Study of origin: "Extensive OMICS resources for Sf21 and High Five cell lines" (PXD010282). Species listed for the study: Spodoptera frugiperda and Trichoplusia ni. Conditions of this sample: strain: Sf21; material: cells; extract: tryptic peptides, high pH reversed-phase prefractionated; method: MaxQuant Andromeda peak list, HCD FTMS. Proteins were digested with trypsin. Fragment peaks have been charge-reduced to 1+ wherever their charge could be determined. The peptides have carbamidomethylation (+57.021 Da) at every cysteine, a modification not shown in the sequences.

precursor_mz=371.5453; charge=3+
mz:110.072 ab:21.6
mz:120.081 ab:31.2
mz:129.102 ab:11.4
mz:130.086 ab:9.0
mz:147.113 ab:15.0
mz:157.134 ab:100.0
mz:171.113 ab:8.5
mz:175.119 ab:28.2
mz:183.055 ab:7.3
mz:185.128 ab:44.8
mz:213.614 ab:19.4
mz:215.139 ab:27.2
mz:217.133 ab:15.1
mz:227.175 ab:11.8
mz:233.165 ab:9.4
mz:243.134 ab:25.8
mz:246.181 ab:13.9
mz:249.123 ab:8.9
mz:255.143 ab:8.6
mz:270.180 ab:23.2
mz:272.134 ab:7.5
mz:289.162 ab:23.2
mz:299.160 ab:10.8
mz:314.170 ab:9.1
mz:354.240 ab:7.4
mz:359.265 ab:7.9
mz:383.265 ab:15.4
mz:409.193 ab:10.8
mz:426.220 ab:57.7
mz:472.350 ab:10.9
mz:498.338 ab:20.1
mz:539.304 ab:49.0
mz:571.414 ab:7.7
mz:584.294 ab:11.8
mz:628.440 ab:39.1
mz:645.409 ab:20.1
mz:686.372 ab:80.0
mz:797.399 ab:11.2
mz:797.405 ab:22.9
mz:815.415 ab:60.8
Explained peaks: {"y1": 175.12, "y2": 289.16, "y3": 426.22, "y3++": 213.61, "y4": 539.30, "y5": 686.37, "y6": 815.42, "b2": 185.13, "y2-NH3": 272.13, "y3-NH3": 409.19, "y6-H2O": 797.41, "a2": 157.13, "internal LE-CO": 215.14, "internal LE": 243.13, "internal ALE": 314.17, "imm H": 110.07, "imm F": 120.08}
Sequences that fit:
1) LALEFLHNR, very high, 99%
Molecular formula: C51H81N15O13
Theoretical neutral mass: 1111.6138 Da
Precursor mass error: +0.2 ppm
Share of listed intensity explained: 67%
Bond coverage: 7 of 8
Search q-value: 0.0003
Precursor neutral mass: 1111.614 Da